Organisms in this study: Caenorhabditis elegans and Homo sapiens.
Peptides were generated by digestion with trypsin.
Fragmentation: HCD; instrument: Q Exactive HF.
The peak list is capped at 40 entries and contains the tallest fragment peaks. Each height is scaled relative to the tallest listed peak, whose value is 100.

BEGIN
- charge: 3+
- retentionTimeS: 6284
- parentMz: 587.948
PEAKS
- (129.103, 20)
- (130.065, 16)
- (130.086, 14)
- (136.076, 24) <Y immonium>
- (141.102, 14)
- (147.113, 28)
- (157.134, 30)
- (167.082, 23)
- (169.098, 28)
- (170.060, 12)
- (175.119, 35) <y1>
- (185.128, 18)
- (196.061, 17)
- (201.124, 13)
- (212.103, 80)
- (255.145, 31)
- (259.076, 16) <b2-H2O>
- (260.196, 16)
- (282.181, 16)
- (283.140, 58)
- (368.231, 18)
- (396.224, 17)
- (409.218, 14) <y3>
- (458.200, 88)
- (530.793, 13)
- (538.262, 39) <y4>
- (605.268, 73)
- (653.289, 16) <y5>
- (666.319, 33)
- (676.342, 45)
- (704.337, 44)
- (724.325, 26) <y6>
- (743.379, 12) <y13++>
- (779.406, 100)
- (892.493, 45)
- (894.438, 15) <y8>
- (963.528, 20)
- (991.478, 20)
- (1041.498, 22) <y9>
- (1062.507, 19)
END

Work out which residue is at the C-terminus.
R, arginine.

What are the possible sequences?
EM[Oxidation]PPHIFAVADEAYR
Posterior probability: 99%

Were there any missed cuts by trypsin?
No missed cleavages.

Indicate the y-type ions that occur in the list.
y1, y3, y4, y5, y6, y8, y9 and y13.